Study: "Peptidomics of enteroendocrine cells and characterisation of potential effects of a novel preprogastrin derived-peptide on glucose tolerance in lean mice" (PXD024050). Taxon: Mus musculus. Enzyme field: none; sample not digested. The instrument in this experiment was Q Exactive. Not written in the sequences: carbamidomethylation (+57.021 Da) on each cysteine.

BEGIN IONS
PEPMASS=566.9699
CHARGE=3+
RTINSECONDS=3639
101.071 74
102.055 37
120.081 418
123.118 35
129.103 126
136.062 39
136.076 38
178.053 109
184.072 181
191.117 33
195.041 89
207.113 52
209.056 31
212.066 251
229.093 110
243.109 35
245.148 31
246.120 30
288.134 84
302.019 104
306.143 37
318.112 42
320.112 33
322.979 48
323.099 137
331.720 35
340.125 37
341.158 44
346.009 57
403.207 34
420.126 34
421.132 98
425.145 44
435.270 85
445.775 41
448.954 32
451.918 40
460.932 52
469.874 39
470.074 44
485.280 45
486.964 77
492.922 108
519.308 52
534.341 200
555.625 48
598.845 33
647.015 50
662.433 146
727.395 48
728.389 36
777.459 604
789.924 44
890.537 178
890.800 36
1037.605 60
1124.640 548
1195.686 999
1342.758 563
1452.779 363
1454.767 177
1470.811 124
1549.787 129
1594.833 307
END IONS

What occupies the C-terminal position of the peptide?
Leucine or isoleucine, i.e. L/I.

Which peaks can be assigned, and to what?
y10 (1195.69), y6 (777.46), y11 (1342.76), y9 (1124.64), immonium F (120.08), y12-H2O (1452.78), b2-NH3 (212.07), y4 (534.34), y7 (890.54), y5 (662.43), b13-H2O (1549.79), y12 (1470.81), b2 (229.09), y3 (435.27), internal FAS-H2O (288.13), immonium Q (101.07), y8 (1037.61), y8^2+ (519.31), y12-NH3^2+ (727.40), y7^2+ (445.78), internal FAS (306.14), b3-NH3 (340.13), y5^2+ (331.72), internal NQ (243.11)

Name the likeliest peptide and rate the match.
NNQFASFIDKVRFL 0.99

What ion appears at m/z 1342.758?
The peak at m/z 1342.758 comes from y11, that is, the last 11 residues (FASFIDKVRFL), charge 1+.

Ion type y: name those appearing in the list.
y3, y4, y5, y6, y7, y8, y9, y10, y11 and y12.

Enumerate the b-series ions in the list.
b2.